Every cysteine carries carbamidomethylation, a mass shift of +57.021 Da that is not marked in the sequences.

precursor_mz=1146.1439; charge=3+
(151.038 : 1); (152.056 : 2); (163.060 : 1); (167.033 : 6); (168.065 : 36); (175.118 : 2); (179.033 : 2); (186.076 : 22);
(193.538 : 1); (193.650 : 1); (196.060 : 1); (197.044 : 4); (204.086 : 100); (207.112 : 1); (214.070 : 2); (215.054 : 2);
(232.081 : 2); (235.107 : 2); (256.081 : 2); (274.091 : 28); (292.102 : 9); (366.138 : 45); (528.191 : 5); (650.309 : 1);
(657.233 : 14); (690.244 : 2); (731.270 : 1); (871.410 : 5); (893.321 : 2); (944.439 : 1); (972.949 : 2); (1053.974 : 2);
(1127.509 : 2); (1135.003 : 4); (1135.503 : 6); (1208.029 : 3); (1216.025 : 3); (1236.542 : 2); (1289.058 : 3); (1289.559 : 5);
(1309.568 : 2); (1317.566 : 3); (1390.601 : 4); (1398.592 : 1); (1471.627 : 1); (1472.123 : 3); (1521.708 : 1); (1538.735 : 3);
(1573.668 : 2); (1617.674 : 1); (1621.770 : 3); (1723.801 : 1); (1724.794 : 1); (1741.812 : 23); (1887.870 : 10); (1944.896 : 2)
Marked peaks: no ion series assigned
Peptide: not identified

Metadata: Proteins were digested with trypsin. Precursors were fragmented using HCD.